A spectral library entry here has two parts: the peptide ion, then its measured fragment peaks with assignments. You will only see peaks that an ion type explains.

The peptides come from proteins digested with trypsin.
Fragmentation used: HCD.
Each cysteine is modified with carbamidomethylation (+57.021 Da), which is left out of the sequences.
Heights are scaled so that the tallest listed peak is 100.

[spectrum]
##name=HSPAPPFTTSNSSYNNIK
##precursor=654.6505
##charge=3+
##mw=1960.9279
m=136.076;h=18 = imm. Y
m=147.113;h=19 = y1
m=169.097;h=10 = PA internal
m=185.093;h=14 = SP internal
m=197.103;h=7 = a2
m=225.099;h=43 = b2
m=228.134;h=11 = NI internal
m=245.624;h=61 = b5²⁺
m=294.151;h=34 = b6²⁺
m=342.181;h=14 = PPF internal
m=374.240;h=9 = y3
m=375.177;h=11 = b4-H2O
m=393.189;h=100 = b4
m=409.203;h=13 = b8-H2O²⁺
m=471.257;h=7 = y4-NH3
m=472.234;h=11 = b5-H2O
m=488.283;h=14 = y4
m=490.242;h=25 = b5
m=510.269;h=7 = PAPPF internal
m=651.350;h=16 = y5
m=716.350;h=18 = b7-H2O
m=734.364;h=22 = b7
m=738.379;h=25 = y6
m=776.371;h=10 = y14-H2O²⁺
m=825.412;h=24 = y7
m=922.426;h=10 = y8-NH3
m=939.450;h=23 = y8
m=1009.461;h=8 = y9-NH3
m=1026.494;h=28 = y9
m=1127.529;h=15 = y10
Certainty: 99%

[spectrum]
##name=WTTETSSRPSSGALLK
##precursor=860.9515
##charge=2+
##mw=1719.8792
m=129.103;h=53 = y1-H2O
m=130.087;h=48 = y1-NH3
m=147.113;h=80 = y1
m=159.092;h=76 = imm. W
m=189.087;h=15 = TS internal
m=242.187;h=16 = y2-H2O
m=260.139;h=20 = a2
m=260.198;h=69 = y2
m=270.125;h=10 = b2-H2O
m=288.134;h=30 = b2
m=371.169;h=32 = b3-H2O
m=373.283;h=14 = y3
m=518.226;h=13 = b4
m=602.340;h=16 = y12²⁺
m=602.846;h=16 = y12²⁺ M+1
m=666.301;h=15 = b13-NH3²⁺
m=674.808;h=49 = b13²⁺
m=717.374;h=22 = y14²⁺
m=717.880;h=27 = y14²⁺ M+1
m=767.908;h=34 = y15²⁺
m=772.457;h=23 = y8
m=851.941;h=36 = p-H2O²⁺
m=852.442;h=63 = p-NH3²⁺
m=949.434;h=21 = b8
m=1015.608;h=13 = y10
m=1102.620;h=30 = y11
m=1186.627;h=18 = y12-NH3
m=1203.652;h=29 = y12
m=1332.698;h=29 = y13
m=1348.605;h=47 = b13
m=1433.736;h=100 = y14
m=1461.706;h=73 = b14
m=1546.787;h=21 = a15
m=1547.779;h=35 = a15 M+1
m=1574.796;h=46 = b15
Certainty: 99%

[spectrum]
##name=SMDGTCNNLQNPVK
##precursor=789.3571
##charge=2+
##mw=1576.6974
m=129.103;h=15 = y1-H2O
m=130.087;h=14 = y1-NH3
m=133.043;h=12 = imm. C(cam)
m=147.113;h=39 = y1
m=169.134;h=15 = PV-CO internal
m=191.085;h=81 = a2
m=197.129;h=12 = PV internal
m=212.103;h=4 = NP internal
m=219.080;h=35 = b2
m=243.109;h=5 = QN internal
m=246.182;h=14 = y2
m=247.075;h=9 = MD internal
m=256.092;h=10 = DGT-H2O internal
m=274.102;h=8 = DGT internal
m=275.081;h=9 = CN internal
m=311.173;h=9 = NPV internal
m=316.097;h=6 = b3-H2O
m=334.107;h=16 = b3
m=343.234;h=100 = y3
m=356.195;h=4 = NLQ internal
m=389.124;h=7 = CNN internal
m=440.251;h=16 = y4-NH3
m=457.277;h=66 = y4
m=474.163;h=10 = b5-H2O
m=492.179;h=5 = b5
m=535.262;h=4 = y9-NH3²⁺
m=543.774;h=6 = y9²⁺
m=568.311;h=19 = y5-NH3
m=585.338;h=42 = y5
m=613.804;h=6 = y11-H2O²⁺
m=671.316;h=5 = y12-H2O²⁺
m=698.420;h=30 = y6
m=812.463;h=29 = y7
m=863.273;h=5 = b8-NH3
m=909.473;h=7 = y8-NH3
m=926.507;h=42 = y8
m=976.360;h=5 = b9-NH3
m=1069.519;h=10 = y9-NH3
m=1086.540;h=55 = y9
m=1187.586;h=13 = y10
m=1227.580;h=8 = y11-NH3
m=1244.610;h=28 = y11
m=1341.616;h=7 = y12-H2O
m=1342.621;h=8 = y12-H2O M+1
m=1359.633;h=34 = y12
Certainty: 99%